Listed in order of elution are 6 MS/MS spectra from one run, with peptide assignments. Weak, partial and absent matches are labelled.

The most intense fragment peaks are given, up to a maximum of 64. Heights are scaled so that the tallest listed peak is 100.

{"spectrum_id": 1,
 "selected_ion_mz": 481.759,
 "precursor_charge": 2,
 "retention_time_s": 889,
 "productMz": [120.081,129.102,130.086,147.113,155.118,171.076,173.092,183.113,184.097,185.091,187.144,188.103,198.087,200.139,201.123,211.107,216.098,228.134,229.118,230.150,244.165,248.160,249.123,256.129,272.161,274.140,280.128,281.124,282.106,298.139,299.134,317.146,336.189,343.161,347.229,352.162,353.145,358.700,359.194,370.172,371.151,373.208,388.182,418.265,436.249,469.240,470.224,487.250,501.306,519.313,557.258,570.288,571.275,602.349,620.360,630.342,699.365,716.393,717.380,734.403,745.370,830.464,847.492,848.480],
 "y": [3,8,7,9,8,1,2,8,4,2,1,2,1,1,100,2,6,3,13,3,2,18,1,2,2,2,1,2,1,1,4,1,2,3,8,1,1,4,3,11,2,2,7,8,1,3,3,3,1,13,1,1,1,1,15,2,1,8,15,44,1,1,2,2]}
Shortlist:
1) N[Deamidated]LNTTAVTK | 99%
Chemical formula: C40H71N11O16
Source protein: Cytochrome P450 2C8 (CYP2C8, P10632)
Observed mass: 961.503 Da
Labelled peaks:
129.10 y1-18
130.09 y1-17
147.11 y1
173.09 int TA
188.10 int NT-28
198.09 int NT-18
200.14 int LN-28
201.12 a2
211.11 b2-18
216.10 int NT
228.13 int LN
229.12 b2
230.15 y2-18
248.16 y2
256.13 int TTA-18
272.16 int TAV
274.14 int TTA
299.13 int NTT-18
317.15 int NTT
343.16 b3
347.23 y3
358.70 y7-18^2+
359.19 y7-17^2+
373.21 int TTAV
388.18 int NTTA
418.27 y4
501.31 y5-18
519.31 y5
602.35 y6-18
620.36 y6
716.39 y7-18
717.38 y7-17
734.40 y7
830.46 y8-17
847.49 y8

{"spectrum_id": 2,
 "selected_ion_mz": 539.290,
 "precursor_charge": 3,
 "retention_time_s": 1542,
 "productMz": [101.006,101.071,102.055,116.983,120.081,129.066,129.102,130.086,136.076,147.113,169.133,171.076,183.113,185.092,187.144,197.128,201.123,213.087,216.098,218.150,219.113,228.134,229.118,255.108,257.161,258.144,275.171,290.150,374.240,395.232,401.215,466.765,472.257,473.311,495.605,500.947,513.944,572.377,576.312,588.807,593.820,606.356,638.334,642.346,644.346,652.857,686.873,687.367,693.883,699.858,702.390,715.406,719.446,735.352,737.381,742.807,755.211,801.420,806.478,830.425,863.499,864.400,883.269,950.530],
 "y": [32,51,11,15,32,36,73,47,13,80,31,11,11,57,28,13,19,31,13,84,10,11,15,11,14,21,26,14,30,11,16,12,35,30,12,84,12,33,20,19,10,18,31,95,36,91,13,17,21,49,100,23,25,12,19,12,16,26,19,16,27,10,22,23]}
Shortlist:
1) DPVFRISPQSRDAK | 99%
Chemical formula: C70H114N22O22
Source protein: ATP-binding cassette sub-family A member 6 (ABCA6, Q8N139)
Observed mass: 1614.848 Da
Labelled peaks:
101.07 Imm-Q
120.08 Imm-F
129.10 y1-18
130.09 y1-17
147.11 y1
169.13 int PV-28
185.09 a2
197.13 int PV
201.12 y2-17
213.09 b2
216.10 int QS
218.15 y2
401.22 y7^2+
500.95 y13^3+
576.31 y5
642.35 b11^2+
644.35 y11-17^2+
652.86 y11^2+
693.88 y12-17^2+
699.86 b12^2+
702.39 y12^2+
801.42 y7

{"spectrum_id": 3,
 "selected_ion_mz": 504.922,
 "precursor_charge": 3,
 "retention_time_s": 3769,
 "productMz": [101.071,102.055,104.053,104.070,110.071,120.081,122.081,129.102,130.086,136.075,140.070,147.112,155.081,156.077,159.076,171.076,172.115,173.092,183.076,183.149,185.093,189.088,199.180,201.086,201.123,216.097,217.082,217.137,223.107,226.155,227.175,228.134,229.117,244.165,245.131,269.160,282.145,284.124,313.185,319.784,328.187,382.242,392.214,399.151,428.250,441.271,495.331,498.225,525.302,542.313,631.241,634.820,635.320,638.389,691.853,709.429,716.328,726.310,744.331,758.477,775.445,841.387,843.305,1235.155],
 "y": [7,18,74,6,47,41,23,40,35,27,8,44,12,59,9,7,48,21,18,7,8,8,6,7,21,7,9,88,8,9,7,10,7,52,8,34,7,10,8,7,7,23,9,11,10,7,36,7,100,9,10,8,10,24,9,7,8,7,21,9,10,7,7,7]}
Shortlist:
1) MLN[Deamidated]TNYHLPPSPK | 50%
2) MLNTN[Deamidated]YHLPPSPK | 50%
Source protein: ATP synthase F(0) complex subunit 8 (MT-ATP8, P03928)
Observed mass: 1511.744 Da
Labelled peaks under the best match:
104.05 Imm-M
110.07 Imm-H
129.10 y1-18
130.09 y1-17
136.08 Imm-Y
147.11 y1
185.09 int PS
189.09 int N[Deamidated]T-28
201.12 int LN[Deamidated]-28
216.10 int TN
217.08 int N[Deamidated]T
217.14 a2
226.16 y2-18
229.12 int LN[Deamidated]
244.17 y2
245.13 b2
282.15 int PPS
313.19 y3-18
428.25 y4
525.30 y5
634.82 y11^2+
635.32 y11^2+ M+1
638.39 y6
775.45 y7

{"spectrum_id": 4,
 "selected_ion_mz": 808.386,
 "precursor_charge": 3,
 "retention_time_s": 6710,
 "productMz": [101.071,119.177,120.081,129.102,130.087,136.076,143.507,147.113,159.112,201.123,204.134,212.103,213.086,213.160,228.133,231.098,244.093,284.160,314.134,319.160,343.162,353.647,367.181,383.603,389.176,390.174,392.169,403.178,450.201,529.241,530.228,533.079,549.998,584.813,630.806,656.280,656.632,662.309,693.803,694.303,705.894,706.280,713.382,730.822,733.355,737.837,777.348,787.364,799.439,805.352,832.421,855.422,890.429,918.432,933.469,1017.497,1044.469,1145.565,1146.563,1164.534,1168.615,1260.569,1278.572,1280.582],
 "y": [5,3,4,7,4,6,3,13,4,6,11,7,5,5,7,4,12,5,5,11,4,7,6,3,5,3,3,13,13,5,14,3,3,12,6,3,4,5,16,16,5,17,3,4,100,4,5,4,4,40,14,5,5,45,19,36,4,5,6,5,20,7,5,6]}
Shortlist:
1) RDSEM[Oxidation]AVIVQDTETVPSVMDGK | 99%
Chemical formula: C99H167N27O39S2
Source protein: Phospholipase D1 (PLD1, Q13393)
Observed mass: 2422.136 Da
Labelled peaks:
101.07 Imm-Q
129.10 y1-18
130.09 y1-17
147.11 y1
201.12 int TV
204.13 y2
213.09 int TE-18
213.16 int VI
228.13 int VQ
231.10 int TE
244.09 int QD
284.16 int VPS
319.16 y3
343.16 int VQD
353.65 b6^2+
367.18 y7^2+
403.18 b7^2+
450.20 y4
530.23 int PSVMD
706.28 b6
733.36 y7
787.36 b14-18^2+
805.35 b7
832.42 y8
918.43 b8
933.47 y9
1017.50 b9
1044.47 b19-17^2+
1145.57 b10
1146.56 b10 M+1
1278.57 y12

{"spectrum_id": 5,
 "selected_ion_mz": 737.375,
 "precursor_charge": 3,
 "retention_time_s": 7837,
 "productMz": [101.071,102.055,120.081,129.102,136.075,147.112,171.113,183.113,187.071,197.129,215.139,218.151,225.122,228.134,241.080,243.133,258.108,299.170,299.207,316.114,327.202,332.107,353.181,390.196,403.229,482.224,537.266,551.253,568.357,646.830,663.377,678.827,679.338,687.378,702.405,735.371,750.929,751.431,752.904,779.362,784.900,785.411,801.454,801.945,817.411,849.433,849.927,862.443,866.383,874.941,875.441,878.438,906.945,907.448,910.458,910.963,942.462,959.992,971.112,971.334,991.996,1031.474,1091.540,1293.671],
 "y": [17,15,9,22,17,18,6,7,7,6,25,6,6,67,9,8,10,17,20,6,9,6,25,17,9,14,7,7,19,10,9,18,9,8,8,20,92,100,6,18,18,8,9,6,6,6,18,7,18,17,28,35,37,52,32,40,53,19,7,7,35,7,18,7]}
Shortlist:
1) AGVVADEVISSM[Oxidation]RTVAAFGGEK | 99%
Chemical formula: C94H156N26O33S
Source protein: Bile salt export pump (ABCB11, O95342)
Observed mass: 2209.103 Da
Labelled peaks:
101.07 a2
102.06 Imm-E
120.08 Imm-F
129.10 y1-18
147.11 y1
228.13 b3
299.21 a4
316.11 int ADE
327.20 b4
390.20 y4
537.27 y5
646.83 y13-64^2+
678.83 y13^2+
679.34 y7
735.37 y14^2+
752.90 y15-64^2+
784.90 y15^2+
849.43 y16^2+
874.94 y17-64^2+
875.44 y17-64^2+ M+1
906.95 y17^2+
907.45 y17^2+ M+1
910.46 y18-64^2+
910.96 b18^2+
942.46 y18^2+
959.99 y19-64^2+
992.00 y19^2+

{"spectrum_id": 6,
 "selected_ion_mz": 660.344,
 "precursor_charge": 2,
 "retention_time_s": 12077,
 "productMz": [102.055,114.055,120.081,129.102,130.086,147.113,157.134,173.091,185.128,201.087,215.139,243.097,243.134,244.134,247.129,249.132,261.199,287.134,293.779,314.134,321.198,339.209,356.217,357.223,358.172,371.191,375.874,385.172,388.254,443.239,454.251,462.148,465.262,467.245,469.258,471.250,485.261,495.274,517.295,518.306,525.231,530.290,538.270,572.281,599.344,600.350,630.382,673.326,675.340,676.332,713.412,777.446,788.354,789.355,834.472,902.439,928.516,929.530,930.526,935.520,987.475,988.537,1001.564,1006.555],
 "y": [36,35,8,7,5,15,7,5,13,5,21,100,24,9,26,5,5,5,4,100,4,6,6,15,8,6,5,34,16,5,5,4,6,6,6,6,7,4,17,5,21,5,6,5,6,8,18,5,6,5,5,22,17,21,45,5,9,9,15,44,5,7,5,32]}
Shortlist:
1) [Acetyl]-AEAATGFLEQLK | 99%
Chemical formula: C59H94N14O20
Source protein: Suppressor of tumorigenicity 7 protein (ST7, Q9NRC1)
Observed mass: 1318.673 Da
Labelled peaks:
102.06 Imm-E
114.06 b1
120.08 Imm-F
129.10 y1-18
130.09 y1-17
147.11 y1
173.09 int AT
201.09 int EA
215.14 int LE-28
243.10 b2
243.13 int LE
314.13 b3
371.19 int LEQ
385.17 b4
388.25 y3
517.30 y4
525.23 b6-18
530.29 y10-18^2+
630.38 y5
777.45 y6
834.47 y7
935.52 y8
988.54 y9-18
1006.56 y9

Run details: The sample originates from Homo sapiens. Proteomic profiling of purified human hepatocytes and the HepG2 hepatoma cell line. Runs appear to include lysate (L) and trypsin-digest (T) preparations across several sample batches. The sample: method: Q Exactive, LC-MS/MS. Digestion enzyme: trypsin. Fragmentation method: HCD.